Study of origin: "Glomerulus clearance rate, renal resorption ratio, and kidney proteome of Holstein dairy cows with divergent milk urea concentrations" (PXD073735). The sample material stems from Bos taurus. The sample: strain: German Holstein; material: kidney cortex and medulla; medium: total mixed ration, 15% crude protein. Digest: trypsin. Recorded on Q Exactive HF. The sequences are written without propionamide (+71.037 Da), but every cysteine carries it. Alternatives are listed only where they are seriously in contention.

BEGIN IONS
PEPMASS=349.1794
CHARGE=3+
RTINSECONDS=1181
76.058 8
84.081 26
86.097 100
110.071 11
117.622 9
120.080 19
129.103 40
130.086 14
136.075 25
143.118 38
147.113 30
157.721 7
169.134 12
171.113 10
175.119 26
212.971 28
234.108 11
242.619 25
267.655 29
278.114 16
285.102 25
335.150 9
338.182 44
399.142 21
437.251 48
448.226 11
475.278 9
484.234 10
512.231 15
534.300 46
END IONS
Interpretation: M(ox)HNIPVYR
Chance of being right: 0.99
Elemental formula: C46H72N14O12S | Calculated mass: 1044.5175 Da | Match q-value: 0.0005 | Organism: Bos taurus
Peaks accounted for: y1 at 175.12; y2 at 338.18; y3 at 437.25; y4 at 534.30; y4(2+) at 267.66; b2 at 285.10; b3 at 399.14; b4 at 512.23; b4-CH4SO at 448.23; a4 at 484.23; imm L/I at 86.10; imm H at 110.07; imm Y at 136.08